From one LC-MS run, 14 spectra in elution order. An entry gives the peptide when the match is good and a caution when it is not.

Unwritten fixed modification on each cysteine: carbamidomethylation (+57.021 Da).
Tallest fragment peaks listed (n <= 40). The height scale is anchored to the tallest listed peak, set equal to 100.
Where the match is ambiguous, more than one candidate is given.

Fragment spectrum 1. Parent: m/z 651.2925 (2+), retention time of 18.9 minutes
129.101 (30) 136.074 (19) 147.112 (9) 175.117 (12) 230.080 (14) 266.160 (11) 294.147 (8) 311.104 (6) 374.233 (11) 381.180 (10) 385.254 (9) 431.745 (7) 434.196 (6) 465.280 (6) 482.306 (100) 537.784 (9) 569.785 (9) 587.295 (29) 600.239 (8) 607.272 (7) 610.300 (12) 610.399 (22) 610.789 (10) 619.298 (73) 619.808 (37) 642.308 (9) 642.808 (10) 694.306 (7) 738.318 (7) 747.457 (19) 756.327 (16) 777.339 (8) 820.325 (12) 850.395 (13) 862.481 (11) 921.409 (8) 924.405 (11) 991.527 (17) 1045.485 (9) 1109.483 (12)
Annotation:
- precursor-CH4SO²⁺, 619.30
- y1-H2O, 129.10
- y10-CH4SO, 1109.48
- y8-CH4SO, 924.41
- y3, 381.18
- y1, 147.11
- y2, 294.15
- y7-CH4SO, 777.34
- b8, 921.41
- y5, 607.27
- y6, 694.31
Top candidate: KGQFM(+15.99)SPESM(+15.99)K
How sure: good
Competing matches: -
Modified residues: oxidation on M5 and oxidation on M10
Error: -6.7 ppm
Intensity explained: 29%
Backbone bonds with an ion: 5 of 10
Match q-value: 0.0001
Source protein: 3-deoxy-8-phosphooctulonate synthase (Fjoh_3513, A5FE37)
Neutral mass: 1300.570 Da

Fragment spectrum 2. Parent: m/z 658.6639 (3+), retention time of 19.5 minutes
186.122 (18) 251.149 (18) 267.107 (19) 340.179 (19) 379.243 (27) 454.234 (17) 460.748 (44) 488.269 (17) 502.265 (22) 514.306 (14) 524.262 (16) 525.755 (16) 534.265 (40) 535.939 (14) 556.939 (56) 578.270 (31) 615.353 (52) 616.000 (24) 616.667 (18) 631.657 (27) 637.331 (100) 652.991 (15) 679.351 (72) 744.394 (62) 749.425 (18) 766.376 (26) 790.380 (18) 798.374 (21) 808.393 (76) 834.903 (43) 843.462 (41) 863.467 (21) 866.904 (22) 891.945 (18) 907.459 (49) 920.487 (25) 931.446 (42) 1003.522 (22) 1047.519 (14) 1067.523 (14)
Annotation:
- precursor-CH4SO³⁺, 637.33
- y6, 808.39
- y5, 679.35
- y6-CH4SO, 744.39
- y5-CH4SO, 615.35
- y7, 907.46
- b8²⁺, 460.75
- y14-CH4SO²⁺, 834.90
- y7-CH4SO, 843.46
- b9²⁺, 534.27
- y14³⁺, 578.27
- b3, 379.24
- y13-CH4SO²⁺, 766.38
- b8, 920.49
- y14²⁺, 866.90
- b9-CH4SO, 1003.52
- y13²⁺, 798.37
- b7, 863.47
- int(HE), 267.11
- y5²⁺, 340.18
- y6-H2O, 790.38
- b6, 749.43
- int(LH), 251.15
- y7²⁺, 454.23
- b9-NH3²⁺, 525.76
- precursor-NH3³⁺, 652.99
- y4-CH4SO, 514.31
- b9, 1067.52
- y9-CH4SO, 1047.52
Top candidate: KLHEQLNGM(+15.99)VETQM(+15.99)RK
How sure: firm
Competing matches: -
Modified residues: oxidation on M9 and oxidation on M14
Error: -6.3 ppm
Intensity explained: 78%
Backbone bonds with an ion: 8 of 15
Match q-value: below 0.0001
Source protein: S1/P1 Nuclease (Fjoh_2882, A5FFX0)
Neutral mass: 1972.970 Da

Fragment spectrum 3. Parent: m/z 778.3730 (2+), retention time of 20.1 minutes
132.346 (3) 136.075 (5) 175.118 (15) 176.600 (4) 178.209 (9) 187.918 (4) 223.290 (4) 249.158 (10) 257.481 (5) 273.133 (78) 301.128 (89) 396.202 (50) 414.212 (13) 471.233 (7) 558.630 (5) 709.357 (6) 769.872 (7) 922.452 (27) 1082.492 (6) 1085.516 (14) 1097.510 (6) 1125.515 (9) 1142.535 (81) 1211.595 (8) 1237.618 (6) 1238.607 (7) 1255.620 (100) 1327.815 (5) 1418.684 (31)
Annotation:
- y12, 1255.62
- b2, 301.13
- y11, 1142.54
- a2, 273.13
- b3-H2O, 396.20
- y13, 1418.68
- y9, 922.45
- y1, 175.12
- y10, 1085.52
- b3, 414.21
- y11-NH3, 1125.52
- b4, 471.23
- y12-H2O, 1237.62
- imm. Y, 136.08
Top candidate: HYIGYGSTTTGKDR
How sure: good
Competing matches: -
Modified residues: none
Error: -7.2 ppm
Intensity explained: 86%
Backbone bonds with an ion: 6 of 13
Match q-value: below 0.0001
Source protein: beta-glucosidase (Fjoh_1564, A5FJM2)
Neutral mass: 1554.731 Da

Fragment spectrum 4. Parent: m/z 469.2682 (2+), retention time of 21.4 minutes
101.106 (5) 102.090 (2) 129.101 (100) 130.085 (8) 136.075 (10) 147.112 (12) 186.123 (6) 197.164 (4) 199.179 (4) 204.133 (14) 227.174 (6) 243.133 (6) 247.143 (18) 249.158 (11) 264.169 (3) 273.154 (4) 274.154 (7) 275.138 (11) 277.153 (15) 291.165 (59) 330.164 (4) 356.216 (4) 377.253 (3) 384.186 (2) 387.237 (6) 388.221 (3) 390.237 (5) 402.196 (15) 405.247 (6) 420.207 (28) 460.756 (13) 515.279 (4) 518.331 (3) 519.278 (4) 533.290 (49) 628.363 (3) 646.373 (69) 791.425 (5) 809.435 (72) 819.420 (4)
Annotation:
- y1-H2O, 129.10
- y7, 809.44
- y6, 646.37
- y3, 291.17
- y5, 533.29
- y4, 420.21
- y4-H2O, 402.20
- int(YI), 277.15
- y2, 204.13
- precursor-NH3²⁺, 460.76
- y1, 147.11
- b2-NH3, 275.14
- int(YI-CO), 249.16
- imm. Y, 136.08
- y1-NH3, 130.09
- b2-H2O, 274.15
- int(LE), 243.13
- b3-H2O, 387.24
- b3, 405.25
- int(IL), 227.17
- y2-H2O, 186.12
- a1, 101.11
- int(YIL), 390.24
- b7, 791.43
- y3-H2O, 273.15
- y5-H2O, 515.28
- int(LES), 330.16
- int(YILE), 519.28
- int(IL-CO), 199.18
- int(ILE), 356.22
- b3-NH3, 388.22
- y6-H2O, 628.36
- a2, 264.17
- a3, 377.25
- b4, 518.33
Top candidate: KYILESGK
How sure: firm
Competing matches: -
Modified residues: none
Error: -6.6 ppm
Intensity explained: 95%
Backbone bonds with an ion: 7 of 7
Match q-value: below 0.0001
Source protein: Tryptophan 2 3-dioxygenase (Vermilion)-like protein (Fjoh_0731, A5FM08)
Neutral mass: 936.522 Da

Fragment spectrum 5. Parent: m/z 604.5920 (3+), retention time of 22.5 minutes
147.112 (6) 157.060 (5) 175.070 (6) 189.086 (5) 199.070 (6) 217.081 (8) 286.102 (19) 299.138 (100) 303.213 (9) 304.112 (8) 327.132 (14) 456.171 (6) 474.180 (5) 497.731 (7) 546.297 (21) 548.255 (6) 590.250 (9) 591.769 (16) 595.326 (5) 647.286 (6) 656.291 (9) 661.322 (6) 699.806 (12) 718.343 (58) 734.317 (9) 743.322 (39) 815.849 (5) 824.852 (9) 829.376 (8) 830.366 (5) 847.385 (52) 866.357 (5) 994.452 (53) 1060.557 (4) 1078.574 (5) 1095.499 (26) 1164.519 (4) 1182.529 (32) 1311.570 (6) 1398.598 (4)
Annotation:
- a2, 299.14
- y6, 718.34
- y8, 994.45
- y7, 847.39
- y13²⁺, 743.32
- y10, 1182.53
- y9, 1095.50
- y4, 546.30
- int(SSE-H2O), 286.10
- y10²⁺, 591.77
- b2, 327.13
- y12²⁺, 699.81
- y14²⁺, 824.85
- y11²⁺, 656.29
- y2, 303.21
- y13-H2O²⁺, 734.32
- int(SSE), 304.11
- int(SE), 217.08
- y7-H2O, 829.38
- y8²⁺, 497.73
- int(SS), 175.07
- y1, 147.11
- y11-H2O²⁺, 647.29
- y5, 661.32
- y11, 1311.57
- int(SE-H2O), 199.07
- y9²⁺, 548.26
- y7-NH3, 830.37
- y14-H2O²⁺, 815.85
- int(ST), 189.09
- int(SS-H2O), 157.06
- y10-H2O, 1164.52
- y12, 1398.60
Top candidate: YYSSESTFEGDNERK
How sure: firm
Competing matches: -
Modified residues: none
Error: -5.7 ppm
Intensity explained: 94%
Backbone bonds with an ion: 13 of 14
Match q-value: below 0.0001
Source protein: 4Fe-4S ferredoxin, iron-sulfur binding domain protein (Fjoh_1635, A5FJF2)
Neutral mass: 1810.754 Da

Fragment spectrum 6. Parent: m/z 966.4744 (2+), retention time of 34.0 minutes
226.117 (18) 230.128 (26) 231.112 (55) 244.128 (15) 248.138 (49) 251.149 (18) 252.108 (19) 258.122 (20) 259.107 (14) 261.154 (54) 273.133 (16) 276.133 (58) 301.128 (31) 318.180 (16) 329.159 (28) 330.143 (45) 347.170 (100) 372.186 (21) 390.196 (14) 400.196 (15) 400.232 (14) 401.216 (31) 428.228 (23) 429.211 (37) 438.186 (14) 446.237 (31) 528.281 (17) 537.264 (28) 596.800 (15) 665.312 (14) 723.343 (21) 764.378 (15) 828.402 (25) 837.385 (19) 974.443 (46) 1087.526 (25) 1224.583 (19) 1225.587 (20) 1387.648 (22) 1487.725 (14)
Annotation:
- b3, 347.17
- b2, 276.13
- y2, 261.15
- a2, 248.14
- y7, 974.44
- b3-NH3, 330.14
- b4-NH3, 429.21
- b4, 446.24
- int(YH), 301.13
- b3-H2O, 329.16
- y4, 537.26
- b7-NH3, 828.40
- y8, 1087.53
- b4-H2O, 428.23
- y10, 1387.65
- y5, 723.34
- y3-H2O, 372.19
- y9 13C, 1225.59
- b2-H2O, 258.12
- int(HN), 252.11
- y6, 837.39
- y9, 1224.58
- int(HL), 251.15
- b5-NH3, 528.28
- int(YH-CO), 273.13
- int(FAV), 318.18
- y2-NH3, 244.13
- int(VYH), 400.20
- b10-NH3²⁺, 596.80
- int(HNW), 438.19
- b2-NH3, 259.11
- y3, 390.20
Top candidate: QFAVVYHLHNWFENK
How sure: firm
Competing matches: -
Modified residues: none
Error: -7.0 ppm
Intensity explained: 83%
Backbone bonds with an ion: 12 of 14
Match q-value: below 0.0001
Source protein: NADH-quinone oxidoreductase subunit C (nuoC, A5FKI8)
Neutral mass: 1930.934 Da

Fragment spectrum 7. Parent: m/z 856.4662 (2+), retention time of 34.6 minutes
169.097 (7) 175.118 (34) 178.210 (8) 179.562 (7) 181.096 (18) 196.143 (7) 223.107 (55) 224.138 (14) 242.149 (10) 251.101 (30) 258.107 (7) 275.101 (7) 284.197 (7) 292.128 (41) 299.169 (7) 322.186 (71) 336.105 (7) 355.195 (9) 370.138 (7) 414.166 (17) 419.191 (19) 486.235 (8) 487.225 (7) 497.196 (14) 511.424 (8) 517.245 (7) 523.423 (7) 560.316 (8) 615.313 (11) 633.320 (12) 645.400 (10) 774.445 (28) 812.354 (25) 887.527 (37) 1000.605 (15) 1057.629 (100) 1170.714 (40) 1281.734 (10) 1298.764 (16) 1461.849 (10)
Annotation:
- y9, 1057.63
- a2, 223.11
- int(YQ), 292.13
- y10, 1170.71
- y7, 887.53
- y1, 175.12
- b2, 251.10
- y6, 774.45
- b3, 414.17
- y11, 1298.76
- y8, 1000.61
- int(QL), 242.15
- y5, 645.40
- y11-NH3, 1281.73
- int(LGL), 284.20
- int(QLG), 299.17
Top candidate: SYYQLGLIETQLKR
How sure: firm
Competing matches: -
Modified residues: none
Error: -7.4 ppm
Intensity explained: 60%
Backbone bonds with an ion: 9 of 13
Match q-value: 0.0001
Source protein: histidine kinase (Fjoh_0229, A5FNE5)
Neutral mass: 1710.918 Da

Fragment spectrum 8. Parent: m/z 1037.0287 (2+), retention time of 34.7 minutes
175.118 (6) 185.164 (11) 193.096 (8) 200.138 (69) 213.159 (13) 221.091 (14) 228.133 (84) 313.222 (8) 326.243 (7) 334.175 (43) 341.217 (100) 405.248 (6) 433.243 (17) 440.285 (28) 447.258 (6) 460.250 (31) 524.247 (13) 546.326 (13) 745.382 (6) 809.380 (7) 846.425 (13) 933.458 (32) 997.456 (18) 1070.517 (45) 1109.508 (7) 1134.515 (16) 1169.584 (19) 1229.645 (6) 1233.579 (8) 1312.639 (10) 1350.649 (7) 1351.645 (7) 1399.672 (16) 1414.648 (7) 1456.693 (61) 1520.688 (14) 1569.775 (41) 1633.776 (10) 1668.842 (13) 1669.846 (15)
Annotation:
- b3, 334.18
- b4, 433.24
- b2, 221.09
- b5, 546.33
- a2, 193.10
- y11-CH4SO 13C, 1351.65
- y11, 1414.65
- y11-CH4SO, 1350.65
- y9-CH4SO, 1109.51
- a4, 405.25
Top candidate: GYLVIILQSNEKYEM(+15.99)EK
How sure: good
Competing matches: -
Modified residues: oxidation on M15
Error: -3.4 ppm
Intensity explained: 15%
Backbone bonds with an ion: 5 of 16
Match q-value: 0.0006
Source protein: Transcriptional regulator, LacI family (Fjoh_1259, A5FKI5)
Neutral mass: 2072.043 Da

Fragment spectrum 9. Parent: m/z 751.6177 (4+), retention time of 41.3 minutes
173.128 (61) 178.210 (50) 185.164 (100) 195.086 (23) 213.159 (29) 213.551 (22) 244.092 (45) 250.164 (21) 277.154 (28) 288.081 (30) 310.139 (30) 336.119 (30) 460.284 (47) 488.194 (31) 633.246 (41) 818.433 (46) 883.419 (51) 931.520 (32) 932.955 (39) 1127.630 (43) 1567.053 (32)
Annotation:
- a2, 185.16
- y15²⁺, 883.42
- y4, 460.28
- y7, 818.43
- int(EN), 244.09
- y10-CH4SO, 1127.63
- y16²⁺, 932.96
- y8, 931.52
- int(GDY), 336.12
- int(DGD), 288.08
- b2, 213.16
- int(YL), 277.15
Top candidate: VISIDGDYLYVAENEMM(+15.99)LIDKDGQKK
How sure: speculative
Competing matches: VISIDGDYLYVAENEM(+15.99)MLIDKDGQKK (speculative)
Positional isomers that this scan does not fully resolve.
Neutral mass: 3002.442 Da

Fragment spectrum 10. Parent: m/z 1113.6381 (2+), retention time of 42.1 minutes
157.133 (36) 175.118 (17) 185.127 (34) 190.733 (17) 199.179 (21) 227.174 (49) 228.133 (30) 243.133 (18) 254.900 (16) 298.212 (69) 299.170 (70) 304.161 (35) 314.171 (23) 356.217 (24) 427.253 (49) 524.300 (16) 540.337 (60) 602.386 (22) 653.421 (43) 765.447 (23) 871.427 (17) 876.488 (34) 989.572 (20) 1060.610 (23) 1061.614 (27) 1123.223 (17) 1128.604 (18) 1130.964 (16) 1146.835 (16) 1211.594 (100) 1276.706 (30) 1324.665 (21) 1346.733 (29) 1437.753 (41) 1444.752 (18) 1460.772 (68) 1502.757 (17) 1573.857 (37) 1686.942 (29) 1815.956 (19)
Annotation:
- int(LNA), 299.17
- b3, 298.21
- y13, 1460.77
- b5, 540.34
- b2, 227.17
- int(LAIE), 427.25
- b6, 653.42
- y14, 1573.86
- y7, 876.49
- y15, 1686.94
- y12, 1346.73
- y9 13C, 1061.61
- int(IEL), 356.22
- y9, 1060.61
- int(AIE), 314.17
- a2, 199.18
- y8, 989.57
Top candidate: ILAIELLNASQAIAYREPLK
How sure: good
Competing matches: -
Modified residues: none
Error: -7.5 ppm
Intensity explained: 53%
Backbone bonds with an ion: 9 of 19
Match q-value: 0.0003
Source protein: Histidine ammonia-lyase (Fjoh_2576, A5FGR0)
Neutral mass: 2225.262 Da

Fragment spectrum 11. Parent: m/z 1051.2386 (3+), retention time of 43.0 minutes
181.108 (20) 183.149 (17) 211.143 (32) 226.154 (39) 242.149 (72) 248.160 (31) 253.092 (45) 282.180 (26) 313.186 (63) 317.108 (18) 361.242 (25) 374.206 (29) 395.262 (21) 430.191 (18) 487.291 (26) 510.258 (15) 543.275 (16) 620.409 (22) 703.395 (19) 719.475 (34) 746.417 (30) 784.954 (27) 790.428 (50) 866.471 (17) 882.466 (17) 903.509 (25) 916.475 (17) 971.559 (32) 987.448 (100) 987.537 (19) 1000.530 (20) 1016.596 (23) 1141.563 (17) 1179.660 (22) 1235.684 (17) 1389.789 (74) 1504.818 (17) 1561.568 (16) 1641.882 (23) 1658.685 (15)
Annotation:
- y12, 1389.79
- b2, 242.15
- b3, 313.19
- y7, 790.43
- y2, 248.16
- int(PLY), 374.21
- int(PLA), 282.18
- int(PLYI), 487.29
- y8, 903.51
- y3, 361.24
- y9, 1016.60
- y14, 1641.88
- int(PKPLAI), 620.41
- y10, 1179.66
- int(PLAI), 395.26
- y6, 703.40
- int(ISND), 430.19
- int(SND), 317.11
- y13, 1504.82
Top candidate: IQAFM(+15.99)ANPKPLAIVHDPLYIISNDLLTK
How sure: good
Competing matches: -
Modified residues: oxidation on M5
Error: -6.7 ppm
Intensity explained: 52%
Backbone bonds with an ion: 12 of 27
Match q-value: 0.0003
Source protein: Dipeptidyl-peptidase (Fjoh_0416, A5FMW8)
Neutral mass: 3150.694 Da

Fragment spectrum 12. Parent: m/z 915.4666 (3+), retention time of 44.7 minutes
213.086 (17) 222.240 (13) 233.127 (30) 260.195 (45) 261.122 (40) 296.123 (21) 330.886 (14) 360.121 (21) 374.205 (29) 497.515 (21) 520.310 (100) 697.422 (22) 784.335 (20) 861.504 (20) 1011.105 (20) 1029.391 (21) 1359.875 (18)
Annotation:
- y4, 520.31
- y2, 260.20
- b2, 261.12
- a2, 233.13
- int(LPY), 374.21
- int(PDM(+15.99)), 360.12
- b9, 1029.39
- y7, 861.50
- int(PD), 213.09
Top candidate: YPDM(+15.99)FSGSQICIINKIDLLPYLK
How sure: tentative
Competing matches: -
Neutral mass: 2743.378 Da

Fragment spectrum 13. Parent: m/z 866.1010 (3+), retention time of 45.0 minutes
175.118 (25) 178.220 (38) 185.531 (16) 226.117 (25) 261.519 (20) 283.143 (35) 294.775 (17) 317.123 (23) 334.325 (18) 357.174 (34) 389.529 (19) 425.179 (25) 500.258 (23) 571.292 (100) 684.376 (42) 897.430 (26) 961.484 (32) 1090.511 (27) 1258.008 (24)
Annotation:
- y5, 571.29
- y6, 684.38
- a2, 283.14
- int(IEN), 357.17
- y8, 961.48
- y9, 1090.51
- b3, 425.18
- y1, 175.12
Top candidate: YFNVEDALIKEAIENYIPANNR
How sure: good
Competing matches: -
Modified residues: none
Error: -6.1 ppm
Intensity explained: 56%
Backbone bonds with an ion: 6 of 21
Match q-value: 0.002
Source protein: UDP-N-acetylmuramoyl-tripeptide--D-alanyl-D-alanine ligase (murF, A5FJN0)
Neutral mass: 2595.281 Da

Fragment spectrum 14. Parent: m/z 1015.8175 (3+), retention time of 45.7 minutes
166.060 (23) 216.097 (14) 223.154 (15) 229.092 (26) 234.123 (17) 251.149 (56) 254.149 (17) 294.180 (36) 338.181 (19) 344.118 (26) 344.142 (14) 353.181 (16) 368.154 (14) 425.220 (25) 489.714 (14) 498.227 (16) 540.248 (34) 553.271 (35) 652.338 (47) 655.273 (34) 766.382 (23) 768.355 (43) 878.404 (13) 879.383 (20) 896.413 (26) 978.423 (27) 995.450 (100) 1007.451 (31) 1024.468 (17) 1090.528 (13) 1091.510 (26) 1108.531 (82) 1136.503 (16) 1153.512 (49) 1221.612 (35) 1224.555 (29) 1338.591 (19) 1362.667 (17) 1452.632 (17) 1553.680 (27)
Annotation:
- b9, 995.45
- b10, 1108.53
- b2, 251.15
- y9, 1153.51
- b6, 652.34
- y6, 768.36
- y2, 294.18
- b11, 1221.61
- b5, 553.27
- y4, 540.25
- y5, 655.27
- y8-NH3, 1007.45
- y10, 1224.56
- y13, 1553.68
- b9-NH3, 978.42
- b10-NH3, 1091.51
- y7, 896.41
- int(NND), 344.12
- int(NN), 229.09
- b7, 766.38
- y7-NH3, 879.38
- b3, 338.18
- y11, 1338.59
- b13-NH3, 1362.67
- y12, 1452.63
- y8, 1024.47
- b9²⁺, 498.23
- a2, 223.15
- int(SQ), 216.10
- b9-NH3²⁺, 489.71
- int(LDD), 344.14
- y7-H2O, 878.40
- b10-H2O, 1090.53
Top candidate: IHSSQVNNDLLGTLTNNAEQQLDDMFK
How sure: firm
Competing matches: -
Modified residues: none
Error: -6.6 ppm
Intensity explained: 89%
Backbone bonds with an ion: 19 of 26
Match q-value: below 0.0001
Source protein: 3,4-dihydroxy-2-butanone 4-phosphate synthase (ribB, A5FI32)
Neutral mass: 3044.431 Da

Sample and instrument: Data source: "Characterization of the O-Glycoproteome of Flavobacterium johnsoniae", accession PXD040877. This sample is of Flavobacterium johnsoniae UW101 origin. The study characterises the O-glycoproteome of the gliding Bacteroidota bacterium Flavobacterium johnsoniae, identifying glycosylation sites and the major glycan structure. Cells were fractionated into membrane (cell envelope), soluble and culture fluid fractions. Each fraction was separated by SDS-PAGE into 12 bands and analysed. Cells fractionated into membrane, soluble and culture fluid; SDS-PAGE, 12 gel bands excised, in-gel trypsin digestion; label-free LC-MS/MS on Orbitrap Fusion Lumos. Conditions of this sample: strain: UW101; material: soluble fraction; extract: SDS-PAGE gel bands, trypsin digest. enzyme=trypsin. The measurements were made on Orbitrap Fusion Lumos.